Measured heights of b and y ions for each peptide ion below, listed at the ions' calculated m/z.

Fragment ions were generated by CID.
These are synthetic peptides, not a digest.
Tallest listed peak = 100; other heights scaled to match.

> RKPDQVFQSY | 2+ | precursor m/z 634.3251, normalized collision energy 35
<peaks>
[182.081] 2 [y1]
[269.113] 9 [y2]
[285.203] 8 [b2]
[362.709] 4 [b6^2]
[397.172] 8 [y3]
[436.243] 4 [b7^2]
[497.283] 58 [b4]
[500.272] 41 [b8^2]
[544.240] 100 [y4]
[625.342] 73 [b5]
[724.410] 38 [b6]
[771.367] 22 [y6]
[871.478] 35 [b7]
[983.447] 11 [y8]
[999.537] 22 [b8]
</peaks>

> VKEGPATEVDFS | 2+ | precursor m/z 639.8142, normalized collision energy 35
<peaks>
[228.171] 9 [b2]
[253.118] 26 [y2]
[357.213] 7 [b3]
[368.145] 9 [y3]
[406.711] 3 [b8^2]
[414.235] 6 [b4]
[456.245] 6 [b9^2]
[467.214] 8 [y4]
[511.287] 8 [b5]
[513.759] 41 [b10^2]
[582.325] 33 [b6]
[587.293] 53 [b11^2]
[590.280] 15 [y11^2]
[596.256] 30 [y5]
[683.372] 38 [b7]
[697.304] 15 [y6]
[768.341] 3 [y7]
[812.415] 33 [b8]
[865.394] 17 [y8]
[911.483] 73 [b9]
[922.415] 13 [y9]
[1026.510] 100 [b10]
[1051.458] 42 [y10]
[1173.579] 8 [b11]
[1179.553] 2 [y11]
</peaks>

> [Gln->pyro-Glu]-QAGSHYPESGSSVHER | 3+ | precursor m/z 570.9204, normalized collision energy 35
<peaks>
[175.119] 8 [y1]
[221.114] 14 [y3^2]
[240.098] 1 [b3]
[270.648] 6 [y4^2]
[304.162] 15 [y2]
[314.130] 12 [b6^2]
[327.130] 3 [b4]
[357.680] 13 [y6^2]
[362.656] 4 [b7^2]
[386.191] 13 [y7^2]
[427.177] 10 [b8^2]
[429.707] 31 [y8^2]
[441.220] 75 [y3]
[464.189] 28 [b5]
[470.693] 11 [b9^2]
[494.228] 6 [y9^2]
[499.204] 6 [b10^2]
[540.289] 32 [y4]
[542.720] 73 [b11^2]
[586.236] 2 [b12^2]
[624.286] 23 [y11^2]
[627.321] 100 [y5]
[635.770] 22 [b13^2]
[692.816] 6 [y12^2]
[704.300] 16 [b14^2]
[714.353] 18 [y6]
[724.305] 5 [b7]
[736.332] 3 [y13^2]
[764.842] 1 [y14^2]
[768.821] 16 [b15^2]
[771.374] 20 [y7]
[853.348] 36 [b8]
[858.406] 23 [y8]
[940.380] 7 [b9]
[987.449] 4 [y9]
[997.401] 11 [b10]
[1084.502] 6 [y10]
[1171.465] 4 [b12]
[1270.533] 3 [b13]
</peaks>

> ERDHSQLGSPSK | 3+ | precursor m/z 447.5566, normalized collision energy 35
<peaks>
[147.113] 10 [y1]
[201.093] 5 [b3^2]
[234.145] 5 [y2]
[269.622] 10 [b4^2]
[286.151] 5 [b2]
[294.671] 5 [y6^2]
[313.138] 33 [b5^2]
[331.198] 19 [y3]
[358.701] 10 [y7^2]
[377.167] 67 [b6^2]
[401.178] 10 [b3]
[402.217] 33 [y8^2]
[418.230] 38 [y4]
[433.709] 76 [b7^2]
[462.220] 10 [b8^2]
[470.746] 5 [y9^2]
[475.251] 67 [y5]
[505.736] 24 [b9^2]
[528.259] 19 [y10^2]
[538.237] 57 [b4]
[554.263] 19 [b10^2]
[588.335] 100 [y6]
[597.779] 38 [b11^2]
[606.310] 5 [y11^2]
[625.269] 14 [b5]
[716.394] 14 [y7]
[753.327] 5 [b6]
[803.426] 5 [y8]
</peaks>

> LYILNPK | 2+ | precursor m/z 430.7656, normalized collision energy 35
<peaks>
[244.166] 2 [y2]
[277.155] 40 [b2]
[358.208] 6 [y3]
[390.239] 9 [b3]
[471.293] 22 [y4]
[503.323] 2 [b4]
[584.377] 100 [y5]
[617.366] 1 [b5]
[747.440] 7 [y6]
</peaks>

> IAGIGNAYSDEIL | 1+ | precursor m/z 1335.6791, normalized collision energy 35
<peaks>
[597.336] 2 [b7]
[760.399] 7 [b8]
[847.431] 2 [b9]
[962.458] 17 [b10]
[981.452] 6 [y9]
[1091.500] 46 [b11]
[1094.536] 2 [y10]
[1151.558] 34 [y11]
[1204.584] 100 [b12]
[1222.595] 3 [y12]
</peaks>

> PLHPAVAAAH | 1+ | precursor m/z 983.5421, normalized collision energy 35
<peaks>
[348.203] 2 [b3]
[516.293] 2 [b5]
[539.294] 1 [y6]
[615.361] 11 [b6]
[636.346] 23 [y7]
[686.398] 14 [b7]
[757.436] 35 [b8]
[773.405] 10 [y8]
[828.473] 100 [b9]
[886.489] 4 [y9]
</peaks>